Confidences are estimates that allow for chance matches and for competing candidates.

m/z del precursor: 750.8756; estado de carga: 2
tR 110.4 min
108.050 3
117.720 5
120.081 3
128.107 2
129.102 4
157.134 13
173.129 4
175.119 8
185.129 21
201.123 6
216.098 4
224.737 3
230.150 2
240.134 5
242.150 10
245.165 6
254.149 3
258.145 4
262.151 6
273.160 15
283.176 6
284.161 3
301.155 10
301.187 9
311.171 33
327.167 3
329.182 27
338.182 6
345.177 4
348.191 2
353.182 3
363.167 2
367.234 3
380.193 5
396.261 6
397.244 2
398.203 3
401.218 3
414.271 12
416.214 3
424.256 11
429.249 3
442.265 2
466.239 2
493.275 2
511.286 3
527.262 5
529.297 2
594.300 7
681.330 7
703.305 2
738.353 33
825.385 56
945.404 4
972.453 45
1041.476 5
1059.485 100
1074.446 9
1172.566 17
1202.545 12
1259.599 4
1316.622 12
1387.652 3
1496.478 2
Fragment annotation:
m/z 120.081: immonium F
m/z 157.134: a2
m/z 173.129: internal SI-CO
m/z 175.119: y1
m/z 185.129: b2
m/z 201.123: internal SI
m/z 216.098: internal AGS
m/z 240.134: internal GSI-H2O
m/z 242.150: b3
m/z 258.145: internal GSI
m/z 301.187: a4
m/z 311.171: b4-H2O
m/z 329.182: b4
m/z 338.182: y2
m/z 345.177: internal GSIS
m/z 348.191: internal ISF
m/z 363.167: internal AQY
m/z 414.271: a5
m/z 424.256: b5-H2O
m/z 442.265: b5
m/z 466.239: y3
m/z 511.286: b6-H2O
m/z 529.297: b6
m/z 594.300: y5
m/z 681.330: y6
m/z 738.353: y7
m/z 825.385: y8
m/z 972.453: y9
m/z 1041.476: y10-H2O
m/z 1059.485: y10
m/z 1172.566: y11
m/z 1259.599: y12
m/z 1316.622: y13
m/z 1387.652: y14
Interpretation: LAGSISFSGSGAQYR (very high)
Modifications: none
Molecular formula: C65H101N19O22
Calculated mass: 1499.7369 Da
Precursor mass error: -0.1 ppm
Intensity explained: 78%
Backbone bonds with an ion: 13 of 14
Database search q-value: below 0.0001

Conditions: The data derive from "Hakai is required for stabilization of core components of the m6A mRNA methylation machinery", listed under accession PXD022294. Species: Drosophila melanogaster. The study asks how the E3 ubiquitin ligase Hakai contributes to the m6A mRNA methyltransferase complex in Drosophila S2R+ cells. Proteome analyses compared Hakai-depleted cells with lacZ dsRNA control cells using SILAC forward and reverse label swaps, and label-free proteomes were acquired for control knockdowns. Sample details: strain: S2R+; material: cells; genotype: control knockdown (lacZ dsRNA). The peptides result from digestion with trypsin. The instrument was Q Exactive Plus, and the fragmentation method was HCD.